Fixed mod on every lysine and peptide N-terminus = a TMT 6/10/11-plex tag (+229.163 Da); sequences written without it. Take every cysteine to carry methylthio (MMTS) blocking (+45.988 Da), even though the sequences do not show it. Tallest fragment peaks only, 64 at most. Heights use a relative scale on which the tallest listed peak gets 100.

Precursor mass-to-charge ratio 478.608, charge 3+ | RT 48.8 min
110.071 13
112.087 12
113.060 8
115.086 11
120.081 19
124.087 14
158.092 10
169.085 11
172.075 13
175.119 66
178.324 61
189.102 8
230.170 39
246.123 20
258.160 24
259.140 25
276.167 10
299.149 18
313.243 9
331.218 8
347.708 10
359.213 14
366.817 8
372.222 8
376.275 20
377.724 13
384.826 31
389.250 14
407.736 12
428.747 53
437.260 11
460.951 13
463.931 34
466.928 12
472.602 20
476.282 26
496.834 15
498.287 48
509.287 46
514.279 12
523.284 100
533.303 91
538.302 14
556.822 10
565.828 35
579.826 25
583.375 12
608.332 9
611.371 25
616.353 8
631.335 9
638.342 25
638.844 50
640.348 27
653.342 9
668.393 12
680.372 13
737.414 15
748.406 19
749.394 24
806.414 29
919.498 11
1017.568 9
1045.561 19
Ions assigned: {"y_1 +R": 175.12, "y_2 +T": 276.17, "y_3 +I": 389.25, "y_4 +S": 476.28, "y_5 +G": 533.30, "y_6 +F": 680.37, "y_7 +S(-18.01)": 749.39, "y_8 +G": 806.41, "y_9 +L": 919.50, "y_10(2+) +R": 538.30, "b_1 +E": 359.21, "b_2(2+) +R": 258.16, "b_5(2+) +LGS(-18.01)": 377.72, "b_8 +FGS": 1045.56, "b_8(2+)": 523.28, "b_9(2+) +I": 579.83, "y_1-17": 158.09, "y_2-17": 259.14, "y_3-17": 372.22, "b_2-17": 498.29, "b_3-17": 611.37, "b_4-17": 668.39, "b_5-17": 737.41, "b_8-18(2+)": 514.28, "a_1": 331.22, "a_8": 1017.57, "prec-18(3+)": 472.60, "immonium R-17": 112.09, "immonium F": 120.08, "tag ion": 230.17}
Suggested sequence: ERLGS(-18.01)FGSITR
Match probability: 0.90
Modified residues: dehydration on S5 | Intensity explained: 53% | Cleavages seen: 10 of 10 | Residues the ladder does not order: none

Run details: Source organism: Mus musculus. The sample: strain: C57BL/6J; material: quadriceps muscle; extract: TiO2 phosphopeptide enrichment (acetyl-lysine flow-through); sex: female; mixed groups: young, aged, aged + Corylin, pooled reference. Digestion enzyme: trypsin. The instrument used was Orbitrap Fusion Lumos.